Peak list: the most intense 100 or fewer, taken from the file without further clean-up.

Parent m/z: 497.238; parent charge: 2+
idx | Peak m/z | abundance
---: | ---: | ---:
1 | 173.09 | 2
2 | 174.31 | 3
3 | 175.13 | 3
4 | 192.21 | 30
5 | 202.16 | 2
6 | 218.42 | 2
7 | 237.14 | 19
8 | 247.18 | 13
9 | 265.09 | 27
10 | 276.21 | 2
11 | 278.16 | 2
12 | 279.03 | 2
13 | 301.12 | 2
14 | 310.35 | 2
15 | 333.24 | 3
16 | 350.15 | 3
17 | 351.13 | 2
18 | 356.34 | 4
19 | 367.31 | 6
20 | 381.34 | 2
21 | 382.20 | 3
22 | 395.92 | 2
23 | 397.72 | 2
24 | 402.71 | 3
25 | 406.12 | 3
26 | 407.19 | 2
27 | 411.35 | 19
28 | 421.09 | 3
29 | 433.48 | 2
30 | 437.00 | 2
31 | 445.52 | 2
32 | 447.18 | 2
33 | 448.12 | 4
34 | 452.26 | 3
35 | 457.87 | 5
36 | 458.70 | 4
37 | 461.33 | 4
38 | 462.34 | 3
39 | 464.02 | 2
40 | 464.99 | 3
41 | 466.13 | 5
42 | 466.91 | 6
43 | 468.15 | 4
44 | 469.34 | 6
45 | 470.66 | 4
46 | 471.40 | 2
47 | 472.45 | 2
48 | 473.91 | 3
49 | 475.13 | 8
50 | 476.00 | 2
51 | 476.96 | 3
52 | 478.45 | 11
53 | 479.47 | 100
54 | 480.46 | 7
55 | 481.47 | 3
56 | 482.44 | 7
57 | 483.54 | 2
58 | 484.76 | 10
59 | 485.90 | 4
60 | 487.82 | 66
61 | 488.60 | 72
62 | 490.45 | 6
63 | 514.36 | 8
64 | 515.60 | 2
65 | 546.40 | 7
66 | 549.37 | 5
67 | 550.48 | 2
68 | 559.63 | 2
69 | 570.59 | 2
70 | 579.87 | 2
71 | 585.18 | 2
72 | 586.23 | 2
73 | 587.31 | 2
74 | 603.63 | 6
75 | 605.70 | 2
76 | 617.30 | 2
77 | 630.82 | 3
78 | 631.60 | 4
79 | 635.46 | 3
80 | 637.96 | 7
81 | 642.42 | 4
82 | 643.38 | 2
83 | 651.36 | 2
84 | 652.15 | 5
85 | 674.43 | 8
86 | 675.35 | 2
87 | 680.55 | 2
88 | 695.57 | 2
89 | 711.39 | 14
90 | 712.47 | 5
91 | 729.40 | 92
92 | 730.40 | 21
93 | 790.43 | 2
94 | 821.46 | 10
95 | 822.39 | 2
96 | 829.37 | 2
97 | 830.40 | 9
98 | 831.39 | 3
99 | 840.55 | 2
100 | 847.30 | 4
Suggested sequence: YTSQFGYK [near certain]
Theoretical neutral mass: 992.4603 Da | Bond coverage: 4 of 7 | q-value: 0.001 | Order not shown by the fragments: Y1-T2, G6-K8
Fragment assignments: 367.31 (y3), 514.36 (y4), 642.42 (y5), 729.40 (y6), 265.09 (b2), 711.39 (y6-H2O), 247.18 (b2-H2O), 829.37 (b7-H2O), 237.14 (a2), 830.40 (y7 or b7-NH3), 488.60 (p-H2O++), 643.38 (y5 isotope), 730.40 (y6 isotope)

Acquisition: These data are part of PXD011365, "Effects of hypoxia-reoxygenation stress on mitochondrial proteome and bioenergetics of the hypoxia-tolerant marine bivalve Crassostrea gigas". Material from Magallana gigas was analysed. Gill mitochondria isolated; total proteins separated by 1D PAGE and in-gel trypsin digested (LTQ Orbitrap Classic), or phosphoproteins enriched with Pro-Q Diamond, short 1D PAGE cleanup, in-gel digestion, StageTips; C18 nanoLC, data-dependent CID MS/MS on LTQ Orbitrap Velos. Sample details: material: gill mitochondria. The protein sample was treated with trypsin for digestion. Fragmentation used: CID. MS2 resolution: low (0.5 m/z tolerance).